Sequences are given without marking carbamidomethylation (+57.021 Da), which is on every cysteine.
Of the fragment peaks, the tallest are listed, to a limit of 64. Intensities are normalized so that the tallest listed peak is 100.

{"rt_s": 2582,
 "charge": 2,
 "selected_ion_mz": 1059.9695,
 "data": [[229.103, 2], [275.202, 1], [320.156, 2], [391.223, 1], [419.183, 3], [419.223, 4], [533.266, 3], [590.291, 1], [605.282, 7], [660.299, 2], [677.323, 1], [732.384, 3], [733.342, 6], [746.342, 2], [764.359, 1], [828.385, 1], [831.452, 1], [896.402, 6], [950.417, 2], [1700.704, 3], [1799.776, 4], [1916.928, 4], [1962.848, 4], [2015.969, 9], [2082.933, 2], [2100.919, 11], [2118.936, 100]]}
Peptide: [+43.0058]-GLYVGGSSGECIYQSVEDR (85%); alternatively another sequence or form (15%)
PTMs: carbamylation on the N-terminus; Monoisotopic mass: 2117.9324 Da; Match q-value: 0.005; Measured neutral mass: 2117.924 Da; Stretches of unproven order: G1-G5, G9-E10, C11-I12, S15-V16, E17-R19
Matched peaks: 419.183 [y3] | 533.266 [b5] | 590.291 [b6] | 605.282 [y5] | 677.323 [b7] | 733.342 [y6] | 746.342 [b8-H2O] | 764.359 [b8] | 896.402 [y7] | 950.417 [b10] | 2118.936 [precursor]

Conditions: Digestion of the proteins employed trypsin.